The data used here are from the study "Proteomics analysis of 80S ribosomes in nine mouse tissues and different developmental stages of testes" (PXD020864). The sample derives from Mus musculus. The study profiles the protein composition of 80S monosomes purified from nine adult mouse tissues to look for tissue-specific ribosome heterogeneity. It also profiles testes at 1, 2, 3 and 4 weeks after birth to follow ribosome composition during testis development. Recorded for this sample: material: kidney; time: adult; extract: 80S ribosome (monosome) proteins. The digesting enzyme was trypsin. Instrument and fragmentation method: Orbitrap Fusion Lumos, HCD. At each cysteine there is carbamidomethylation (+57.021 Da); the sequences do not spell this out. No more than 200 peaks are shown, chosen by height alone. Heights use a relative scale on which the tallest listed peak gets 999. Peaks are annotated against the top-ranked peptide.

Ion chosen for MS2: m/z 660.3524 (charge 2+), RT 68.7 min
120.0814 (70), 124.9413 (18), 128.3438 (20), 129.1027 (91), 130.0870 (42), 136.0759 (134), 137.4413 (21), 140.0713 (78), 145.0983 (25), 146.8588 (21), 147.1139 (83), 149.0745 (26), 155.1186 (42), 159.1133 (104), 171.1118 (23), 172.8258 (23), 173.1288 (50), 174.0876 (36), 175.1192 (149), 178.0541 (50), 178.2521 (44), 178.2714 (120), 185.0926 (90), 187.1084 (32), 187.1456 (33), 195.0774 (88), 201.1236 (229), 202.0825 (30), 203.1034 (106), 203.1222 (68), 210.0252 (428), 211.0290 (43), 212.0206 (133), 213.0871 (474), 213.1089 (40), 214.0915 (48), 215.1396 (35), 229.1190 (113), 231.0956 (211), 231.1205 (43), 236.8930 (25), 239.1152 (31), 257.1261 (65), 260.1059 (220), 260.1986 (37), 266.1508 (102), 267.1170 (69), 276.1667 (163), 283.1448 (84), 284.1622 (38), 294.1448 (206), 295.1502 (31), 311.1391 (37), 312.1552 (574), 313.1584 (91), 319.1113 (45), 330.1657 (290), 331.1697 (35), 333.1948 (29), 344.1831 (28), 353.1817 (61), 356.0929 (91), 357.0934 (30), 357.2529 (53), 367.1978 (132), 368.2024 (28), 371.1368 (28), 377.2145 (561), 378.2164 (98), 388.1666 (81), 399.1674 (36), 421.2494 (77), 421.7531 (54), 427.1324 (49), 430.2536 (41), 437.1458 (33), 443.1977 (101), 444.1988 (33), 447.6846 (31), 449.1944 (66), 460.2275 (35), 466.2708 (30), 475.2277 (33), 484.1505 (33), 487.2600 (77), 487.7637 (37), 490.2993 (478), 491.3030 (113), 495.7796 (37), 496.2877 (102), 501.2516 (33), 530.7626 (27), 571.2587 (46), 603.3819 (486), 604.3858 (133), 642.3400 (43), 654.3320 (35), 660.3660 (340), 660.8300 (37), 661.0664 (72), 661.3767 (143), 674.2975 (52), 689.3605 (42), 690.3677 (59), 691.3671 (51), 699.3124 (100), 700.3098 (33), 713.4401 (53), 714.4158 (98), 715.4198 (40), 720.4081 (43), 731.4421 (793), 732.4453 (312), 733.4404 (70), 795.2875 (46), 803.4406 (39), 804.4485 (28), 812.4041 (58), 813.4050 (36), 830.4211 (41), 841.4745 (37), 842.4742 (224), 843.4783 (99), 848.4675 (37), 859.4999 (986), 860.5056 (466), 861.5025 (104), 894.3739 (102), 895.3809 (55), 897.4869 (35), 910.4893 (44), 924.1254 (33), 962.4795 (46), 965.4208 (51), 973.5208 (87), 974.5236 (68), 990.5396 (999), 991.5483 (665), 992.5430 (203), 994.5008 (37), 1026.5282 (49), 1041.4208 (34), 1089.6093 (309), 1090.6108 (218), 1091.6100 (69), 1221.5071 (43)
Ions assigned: 175.1192 y1 +R, 276.1667 y2 +T, 377.2145 y3 +T, 490.2993 y4 +L, 603.3819 y5 +L, 731.4421 y6 +Q, 859.4999 y7 +Q, 430.2536 y7 2+, 990.5396 y8 +M, 1089.6093 y9 +V, 231.0956 b2 +ET, 330.1657 b3 +V, 714.4158 y6-NH3, 842.4742 y7-NH3, 421.2494 y7-H2O 2+, 973.5208 y8-NH3, 487.2600 y8-NH3 2+, 213.0871 b2-H2O, 312.1552 b3-H2O, 443.1977 b4-H2O, 571.2587 b5-H2O, 699.3124 b6-H2O, 812.4041 b7-H2O, 1026.5282 b9-H2O, 203.1034 a2, 173.1288 TV-CO internal, 187.1456 LT-CO internal, 201.1236 TV internal, 215.1396 LT internal, 257.1261 QQ internal, 260.1059 MQ internal, 388.1666 MQQ internal, 501.2516 MQQL internal, 214.0915 b2-H2O iso1, 313.1584 b3-H2O iso1, 331.1697 b3 iso1, 378.2164 y3 iso1, 421.7531 y7-H2O 2+ iso1, 444.1988 b4-H2O iso1, 487.7637 y8-NH3 2+ iso1, 491.3030 y4 iso1, 604.3858 y5 iso1, 700.3098 b6-H2O iso1, 715.4198 y6-NH3 iso1, 732.4453 y6 iso1, 813.4050 b7-H2O iso1, 843.4783 y7-NH3 iso1, 860.5056 y7 iso1, 861.5025 y7 iso2, 974.5236 y8-NH3 iso1, 991.5483 y8 iso1, 992.5430 y8 iso2, 1090.6108 y9 iso1, 1091.6100 y9 iso2
Ranked matches:
1. ETVMQQLLTTR	high, 99%
Calculated monoisotopic mass: 1318.6915 Da; Error: -0.9 ppm; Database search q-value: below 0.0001; Protein: Plasmalemma vesicle-associated protein (Plvap, Q91VC4); Protein's organism: Mus musculus; Precursor neutral mass: 1318.690 Da; Residues the ladder does not order: E1-T2